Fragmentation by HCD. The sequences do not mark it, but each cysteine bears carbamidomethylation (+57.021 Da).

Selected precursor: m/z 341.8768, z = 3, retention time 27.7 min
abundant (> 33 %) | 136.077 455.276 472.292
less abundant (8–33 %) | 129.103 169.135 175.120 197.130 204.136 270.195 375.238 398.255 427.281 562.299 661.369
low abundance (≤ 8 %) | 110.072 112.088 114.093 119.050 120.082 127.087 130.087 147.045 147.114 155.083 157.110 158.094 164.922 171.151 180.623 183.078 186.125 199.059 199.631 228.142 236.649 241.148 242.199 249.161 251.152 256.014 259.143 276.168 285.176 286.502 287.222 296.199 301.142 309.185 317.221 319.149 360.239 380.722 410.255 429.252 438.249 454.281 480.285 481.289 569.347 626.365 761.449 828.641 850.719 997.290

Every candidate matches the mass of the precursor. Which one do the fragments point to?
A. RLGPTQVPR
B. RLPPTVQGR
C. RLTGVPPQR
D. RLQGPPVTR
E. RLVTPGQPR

Option: D; peptide: RLQGPPVTR. b and y ion matches: 3 for A, 2 for B, 3 for C, 13 for D and 2 for E.

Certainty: 99%
Annotation: 175.120 y1, 276.168 y2, 375.238 y3, 472.292 y4, 236.649 y4++, 569.347 y5, 285.176 y5++, 626.365 y6, 270.195 b2, 398.255 b3, 199.631 b3++, 455.276 b4, 228.142 b4++, 157.110 y1-H2O, 158.094 y1-NH3, 259.143 y2-NH3, 454.281 y4-H2O, 127.087 b2-NH3++, 438.249 b4-NH3, 242.199 a2, 427.281 a4, 155.083 GP internal, 169.135 PV-CO internal, 197.130 PV internal, 112.088 R-NH3 immonium